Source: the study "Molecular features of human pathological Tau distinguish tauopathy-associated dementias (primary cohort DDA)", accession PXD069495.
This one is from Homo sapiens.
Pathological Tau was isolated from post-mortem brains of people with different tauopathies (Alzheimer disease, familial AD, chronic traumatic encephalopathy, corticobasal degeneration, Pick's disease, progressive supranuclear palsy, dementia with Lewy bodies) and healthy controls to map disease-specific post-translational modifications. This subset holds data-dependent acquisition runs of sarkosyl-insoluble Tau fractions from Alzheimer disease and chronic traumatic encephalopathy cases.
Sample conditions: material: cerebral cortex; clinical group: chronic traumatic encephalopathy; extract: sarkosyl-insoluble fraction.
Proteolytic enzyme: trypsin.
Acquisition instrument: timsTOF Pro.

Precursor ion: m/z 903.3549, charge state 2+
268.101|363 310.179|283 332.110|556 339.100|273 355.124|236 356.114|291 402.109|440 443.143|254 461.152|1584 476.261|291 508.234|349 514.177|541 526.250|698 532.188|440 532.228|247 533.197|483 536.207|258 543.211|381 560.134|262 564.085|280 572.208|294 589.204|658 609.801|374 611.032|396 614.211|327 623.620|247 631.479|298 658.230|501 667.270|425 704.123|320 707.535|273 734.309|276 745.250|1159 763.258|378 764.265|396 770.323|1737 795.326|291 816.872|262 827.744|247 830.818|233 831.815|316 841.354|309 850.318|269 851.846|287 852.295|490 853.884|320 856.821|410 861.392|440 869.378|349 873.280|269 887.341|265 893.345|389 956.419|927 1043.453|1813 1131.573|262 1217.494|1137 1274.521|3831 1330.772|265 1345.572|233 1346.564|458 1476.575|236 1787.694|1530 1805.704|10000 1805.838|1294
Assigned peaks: y2 at 310.18 | y4 at 526.25 | y6 at 770.32 | y7 at 869.38 | y8 at 956.42 | y9 at 1043.45 | y10 at 1217.49 | y11 at 1274.52 | y12 at 1345.57 | y14^2+ at 795.33 | b3 at 332.11 | b4 at 461.15 | b5 at 532.19 | b6 at 589.20 | b7 at 763.26 | y4-H2O at 508.23 | b4-H2O at 443.14 | b5-H2O at 514.18 | b7-H2O at 745.25 | p at 1805.70
Interpretation: SEDEAGC(pam)SSVDEESYK [0.99]
Modifications: propionamide on C7
Elemental formula: C71H108N18O35S
Cleavages seen: 11 of 15
Protein's organism: Homo sapiens
Neutral mass: 1804.695 Da
Residues whose order the peaks leave open: S1-E2, D11-E12, E13-S14, Y15-K16